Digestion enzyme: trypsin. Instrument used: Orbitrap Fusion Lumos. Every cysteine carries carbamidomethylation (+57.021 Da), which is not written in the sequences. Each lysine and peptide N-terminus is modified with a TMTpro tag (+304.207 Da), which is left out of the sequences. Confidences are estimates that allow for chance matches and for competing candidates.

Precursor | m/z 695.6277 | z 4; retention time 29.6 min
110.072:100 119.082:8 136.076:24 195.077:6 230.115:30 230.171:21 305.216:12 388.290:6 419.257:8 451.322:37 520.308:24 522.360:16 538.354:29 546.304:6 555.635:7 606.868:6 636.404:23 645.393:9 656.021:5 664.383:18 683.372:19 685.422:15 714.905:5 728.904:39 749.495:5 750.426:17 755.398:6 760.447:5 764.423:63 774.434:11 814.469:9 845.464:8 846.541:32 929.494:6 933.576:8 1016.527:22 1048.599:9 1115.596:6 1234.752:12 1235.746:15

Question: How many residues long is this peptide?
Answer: 16 residues.

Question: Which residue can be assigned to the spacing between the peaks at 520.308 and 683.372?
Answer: A gap of 163.064 fits tyrosine (Y), residue mass 163.063.

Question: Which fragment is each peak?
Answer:
* 451.322 = y1
* 538.354 = y2
* 685.422 = y3
* 814.469 = y4
* 929.494 = y5
* 1016.527 = y6
* 1115.596 = y7
* 419.257 = b1
* 520.308 = b2
* 683.372 = b3
* 606.868 = b5^2
* 664.383 = b6^2
* 728.904 = b7^2
* 764.423 = b8^2
* 555.635 = b9^3
* 645.393 = PKD internal
* 774.434 = PKDE internal
* 110.072 = H immonium
* 136.076 = Y immonium
* 305.216 = cleaved tag

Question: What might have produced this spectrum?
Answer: NTYPKDEAHVSDEFSK
Reliability: almost certain, 99%